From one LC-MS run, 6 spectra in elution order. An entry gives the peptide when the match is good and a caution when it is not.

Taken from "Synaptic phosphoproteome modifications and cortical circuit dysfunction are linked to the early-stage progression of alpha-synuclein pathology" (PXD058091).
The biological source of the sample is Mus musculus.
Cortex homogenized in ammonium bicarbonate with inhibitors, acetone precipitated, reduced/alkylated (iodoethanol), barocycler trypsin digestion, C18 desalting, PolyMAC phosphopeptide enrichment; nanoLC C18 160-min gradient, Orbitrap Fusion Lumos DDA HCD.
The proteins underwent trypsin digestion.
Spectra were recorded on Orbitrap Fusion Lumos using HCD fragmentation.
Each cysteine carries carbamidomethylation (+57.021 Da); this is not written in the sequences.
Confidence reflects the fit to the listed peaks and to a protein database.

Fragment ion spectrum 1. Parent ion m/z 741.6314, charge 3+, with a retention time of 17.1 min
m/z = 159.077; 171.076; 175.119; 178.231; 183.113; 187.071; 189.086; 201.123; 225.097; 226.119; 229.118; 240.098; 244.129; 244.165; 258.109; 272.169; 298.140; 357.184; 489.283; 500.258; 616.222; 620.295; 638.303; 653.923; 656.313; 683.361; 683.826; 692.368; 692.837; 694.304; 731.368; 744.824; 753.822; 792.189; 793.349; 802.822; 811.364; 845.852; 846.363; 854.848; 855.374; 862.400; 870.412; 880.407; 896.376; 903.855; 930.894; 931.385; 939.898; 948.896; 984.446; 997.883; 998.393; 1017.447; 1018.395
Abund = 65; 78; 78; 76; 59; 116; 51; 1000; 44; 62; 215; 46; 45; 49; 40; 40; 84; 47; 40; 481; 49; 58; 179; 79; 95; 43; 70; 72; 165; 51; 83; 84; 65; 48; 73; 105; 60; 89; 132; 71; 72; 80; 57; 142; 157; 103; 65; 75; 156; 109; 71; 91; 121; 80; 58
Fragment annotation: a2 201.123 | y6 500.258 | b2 229.118 | y10-H3PO4 880.407 | y19²⁺ 13C 998.393 | y19-H3PO4²⁺ 948.896 | y15²⁺ 802.822 | y17²⁺ 903.855 | y8-H3PO4 656.313 | y19²⁺ 997.883 | b3-H2O 298.140 | y11-H3PO4 1017.447 | internal ST-H2O 171.076 | y1 175.119 | y17-H3PO4²⁺ 854.848 | y15-H3PO4²⁺ 753.822 | internal ST 189.086 | internal HS 225.097
Call: DLSTSDTCVEHSHSS[Phospho]PGGGGR (70%) / DLSTSDTCVEHSHS[Phospho]SPGGGGR (15%)
Measured neutral mass: 2221.872 Da

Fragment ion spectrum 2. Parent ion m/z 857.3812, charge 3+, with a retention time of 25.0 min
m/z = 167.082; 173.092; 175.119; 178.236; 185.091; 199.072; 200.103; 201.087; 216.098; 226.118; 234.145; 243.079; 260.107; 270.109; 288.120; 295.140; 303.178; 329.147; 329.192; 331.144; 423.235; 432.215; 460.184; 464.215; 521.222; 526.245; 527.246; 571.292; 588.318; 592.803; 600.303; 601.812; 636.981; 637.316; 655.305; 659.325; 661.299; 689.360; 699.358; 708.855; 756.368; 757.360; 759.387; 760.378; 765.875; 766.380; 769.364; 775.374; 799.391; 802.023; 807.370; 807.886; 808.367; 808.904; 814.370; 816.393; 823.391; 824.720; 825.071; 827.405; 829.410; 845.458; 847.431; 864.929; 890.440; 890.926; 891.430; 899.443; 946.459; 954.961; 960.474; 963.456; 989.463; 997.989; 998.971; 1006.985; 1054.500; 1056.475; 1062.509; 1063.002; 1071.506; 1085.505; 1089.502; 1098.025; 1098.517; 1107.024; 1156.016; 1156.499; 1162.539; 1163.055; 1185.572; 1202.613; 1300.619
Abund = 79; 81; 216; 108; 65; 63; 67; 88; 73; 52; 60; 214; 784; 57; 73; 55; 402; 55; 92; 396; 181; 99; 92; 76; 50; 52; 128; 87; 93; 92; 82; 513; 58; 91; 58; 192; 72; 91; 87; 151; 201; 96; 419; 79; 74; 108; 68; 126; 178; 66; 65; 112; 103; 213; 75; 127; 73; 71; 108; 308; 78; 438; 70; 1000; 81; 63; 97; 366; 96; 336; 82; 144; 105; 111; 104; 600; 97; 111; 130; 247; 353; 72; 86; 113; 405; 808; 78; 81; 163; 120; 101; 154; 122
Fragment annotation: y14²⁺ 864.929 | y19-H3PO4²⁺ 1107.024 | b2 260.107 | y17-H3PO4²⁺ 1006.985 | y9²⁺ 601.812 | y6 845.458 | y2 303.178 | b3 331.144 | y15-H3PO4²⁺ 899.443 | y8-H2O 1071.506 | y1 175.119 | b2-NH3 243.079 | y10²⁺ 659.325 | y6²⁺ 423.235 | y9 1202.613 | y11²⁺ 708.855 | y16-H3PO4²⁺ 963.456 | internal PTNVD 527.246 | y13²⁺ 816.393 | y10-NH3 1300.619 | y13-NH3²⁺ 807.886 | y12²⁺ 13C 766.380 | y9-NH3 1185.572 | y3 432.215 | y12-NH3²⁺ 757.360 | y4 588.318 | y9-H2O²⁺ 592.803 | b4 460.184 | internal AE 201.087 | y5-H2O 699.358 | y4-NH3 571.292 | y7 960.474 | internal AE-CO 173.092 | y19²⁺ 1156.016 | y12²⁺ 765.875 | internal AES 288.120 | internal SQ 216.098 | b19-H3PO4²⁺ 1085.505 | parent-H3PO4³⁺ 824.720 | internal QA 200.103 | internal AES-H2O 270.109 | internal QAE 329.147
Call: MQAESQS[Phospho]PTNVDLEDKEREQR (99%)
Monoisotopic mass: 2569.1116 Da
Precursor mass error: +4.0 ppm
Matched intensity: 60%
Measured neutral mass: 2569.122 Da
Residues whose order the peaks leave open: M1-Q2, S5-S7, L13-E14, K16-E17

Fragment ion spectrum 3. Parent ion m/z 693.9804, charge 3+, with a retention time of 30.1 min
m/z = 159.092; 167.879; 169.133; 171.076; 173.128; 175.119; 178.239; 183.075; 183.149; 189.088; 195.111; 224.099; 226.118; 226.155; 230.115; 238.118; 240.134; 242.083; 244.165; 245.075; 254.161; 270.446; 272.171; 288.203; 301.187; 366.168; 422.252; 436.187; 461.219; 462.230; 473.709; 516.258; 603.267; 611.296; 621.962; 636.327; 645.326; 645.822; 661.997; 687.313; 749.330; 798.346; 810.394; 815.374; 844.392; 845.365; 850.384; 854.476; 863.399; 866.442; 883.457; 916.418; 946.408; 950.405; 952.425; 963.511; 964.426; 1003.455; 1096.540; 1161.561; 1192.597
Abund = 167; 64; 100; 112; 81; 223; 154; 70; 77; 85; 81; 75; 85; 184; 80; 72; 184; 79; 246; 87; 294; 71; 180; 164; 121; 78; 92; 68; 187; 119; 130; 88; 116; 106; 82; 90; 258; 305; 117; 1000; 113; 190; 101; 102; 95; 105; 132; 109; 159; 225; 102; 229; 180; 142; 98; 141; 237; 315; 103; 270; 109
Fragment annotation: y1 175.119 | y16²⁺ 946.408 | y2 288.203 | y9²⁺ 603.267 | b2-H2O 171.076 | y4 611.296 | y14²⁺ 845.365 | b2 189.088
Call: TSTTPGRSSSKPDS[Phospho]RS[Phospho]LR (25%) / TSTTPGRSSS[Phospho]KPDSRS[Phospho]LR (10%) / TSTTPGRS[Phospho]SSKPDSRS[Phospho]LR (10%) / TSTTPGRSS[Phospho]SKPDSRS[Phospho]LR (10%) / something else (45%)
Measured neutral mass: 2078.919 Da

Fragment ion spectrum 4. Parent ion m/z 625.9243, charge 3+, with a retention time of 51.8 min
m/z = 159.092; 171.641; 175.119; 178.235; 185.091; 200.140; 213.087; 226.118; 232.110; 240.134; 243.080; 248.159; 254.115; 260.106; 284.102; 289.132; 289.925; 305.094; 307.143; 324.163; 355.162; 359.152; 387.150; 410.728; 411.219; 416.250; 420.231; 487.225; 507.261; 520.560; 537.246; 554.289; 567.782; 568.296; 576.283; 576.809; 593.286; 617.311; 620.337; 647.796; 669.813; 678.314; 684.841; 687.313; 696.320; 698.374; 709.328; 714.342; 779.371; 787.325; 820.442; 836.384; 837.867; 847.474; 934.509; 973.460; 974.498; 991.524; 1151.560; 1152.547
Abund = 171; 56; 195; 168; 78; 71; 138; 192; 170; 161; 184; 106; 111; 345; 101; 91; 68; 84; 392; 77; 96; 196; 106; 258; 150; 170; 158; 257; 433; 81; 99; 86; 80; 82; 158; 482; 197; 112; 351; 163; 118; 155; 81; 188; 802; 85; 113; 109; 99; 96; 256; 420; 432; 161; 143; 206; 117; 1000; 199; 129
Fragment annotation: y15²⁺ 696.320 | y10 836.384 | y11²⁺ 487.225 | y11 973.460 | y1 175.119 | y15-H2O²⁺ 687.313 | imm. W 159.092 | y14²⁺ 647.796 | y8 678.314 | b3-H3PO4 387.150 | y9 779.371
Call: MS[Phospho]WPSSFHGTGTGGGSSR (85%) / something else (15%)
Monoisotopic mass: 1874.7407 Da
Precursor mass error: +5.5 ppm
Matched intensity: 24%
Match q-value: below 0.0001
Measured neutral mass: 1874.751 Da
Residues whose order the peaks leave open: M1-W3, S5-F7, G11-S17
Apparently also in the isolation window: VCGSNLLSICK, charge 2, m/z 625.82; its peaks: b2 260.106 | y2 307.143 | y4 507.261 | y7 847.474 | y8 934.509 | y9 991.524 | y10 1151.560

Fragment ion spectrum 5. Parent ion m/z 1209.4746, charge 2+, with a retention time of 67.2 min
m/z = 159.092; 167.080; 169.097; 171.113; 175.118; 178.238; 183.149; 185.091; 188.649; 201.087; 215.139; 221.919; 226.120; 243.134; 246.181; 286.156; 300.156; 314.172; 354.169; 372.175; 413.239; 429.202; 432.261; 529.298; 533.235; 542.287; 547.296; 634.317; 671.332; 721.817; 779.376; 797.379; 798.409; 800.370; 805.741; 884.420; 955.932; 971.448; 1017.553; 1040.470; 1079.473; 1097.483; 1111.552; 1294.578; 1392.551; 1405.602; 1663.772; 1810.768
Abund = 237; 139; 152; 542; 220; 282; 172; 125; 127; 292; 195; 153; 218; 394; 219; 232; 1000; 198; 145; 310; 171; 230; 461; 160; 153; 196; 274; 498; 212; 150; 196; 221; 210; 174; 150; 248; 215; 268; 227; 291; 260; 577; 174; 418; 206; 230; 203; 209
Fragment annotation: b3 300.156 | y10-H3PO4 1097.483 | b2 171.113 | y5 634.317 | y3 432.261 | internal EL 243.134 | internal ELE 372.175 | internal AE 201.087 | y9-H3PO4 1040.470 | y4 547.296 | y8 971.448 | y7 884.420 | imm. W 159.092 | internal WV 286.156 | y6 797.379 | y2 246.181 | b6 671.332 | y12-H3PO4 1392.551 | internal AEL 314.172 | y6-H2O 779.376 | b5 542.287 | internal EL-CO 215.139 | b7 800.370 | b4 413.239 | internal ELE-H2O 354.169
Call: VAELEEEQS[Phospho]QGS[Phospho]SSYSDWVK (95%)
Monoisotopic mass: 2416.9349 Da
Precursor mass error: -0.1 ppm
Matched intensity: 63%
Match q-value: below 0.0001
Measured neutral mass: 2416.935 Da
Residues whose order the peaks leave open: V1-A2, Q8-S12, V19-K20

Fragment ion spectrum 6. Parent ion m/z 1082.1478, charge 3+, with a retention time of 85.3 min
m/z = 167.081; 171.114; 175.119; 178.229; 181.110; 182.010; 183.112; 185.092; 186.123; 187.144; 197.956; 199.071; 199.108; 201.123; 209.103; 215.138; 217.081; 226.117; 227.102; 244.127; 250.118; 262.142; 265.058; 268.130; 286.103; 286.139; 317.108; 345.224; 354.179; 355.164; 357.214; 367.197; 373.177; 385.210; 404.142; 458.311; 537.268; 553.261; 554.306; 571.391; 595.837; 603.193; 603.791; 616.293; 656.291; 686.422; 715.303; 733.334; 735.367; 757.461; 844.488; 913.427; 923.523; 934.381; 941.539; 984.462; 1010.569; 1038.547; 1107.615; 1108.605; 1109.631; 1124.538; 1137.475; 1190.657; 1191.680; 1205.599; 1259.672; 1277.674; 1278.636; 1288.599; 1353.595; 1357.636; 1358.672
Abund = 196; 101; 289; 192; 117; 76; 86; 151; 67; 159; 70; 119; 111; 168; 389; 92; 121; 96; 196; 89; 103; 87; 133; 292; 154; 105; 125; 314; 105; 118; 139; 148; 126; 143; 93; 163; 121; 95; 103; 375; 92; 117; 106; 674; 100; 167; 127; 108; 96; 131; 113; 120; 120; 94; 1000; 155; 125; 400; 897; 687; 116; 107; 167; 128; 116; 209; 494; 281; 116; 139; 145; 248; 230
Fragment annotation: y9 941.539 | y11-H3PO4 1107.615 | y5 571.391 | y3 345.224 | internal GVE-H2O 268.130 | y1 175.119 | y11 1205.599 | y6 686.422 | y4 458.311 | b3-H2O 286.103 | internal PSTV 385.210 | y7 757.461 | b7-H2O 715.303 | internal SND 317.108 | y10-H3PO4 1010.569 | b2 217.081 | y9-H2O 923.523 | b2-H2O 199.071 | b6-NH3 603.193 | y8 844.488 | internal GVE 286.139 | y11-H3PO4²⁺ 554.306 | internal SSND 404.142
Call: DTSSNDINGGVEPTPSTVS[Phospho]TPS[Phospho]PSADLLGLR (25%) / DTSSNDINGGVEPTPSTVST[Phospho]PS[Phospho]PSADLLGLR (20%) / DTSSNDINGGVEPT[Phospho]PSTVSTPS[Phospho]PSADLLGLR (20%) / DTSSNDINGGVEPTPST[Phospho]VSTPS[Phospho]PSADLLGLR (10%) / something else (25%)
Measured neutral mass: 3243.422 Da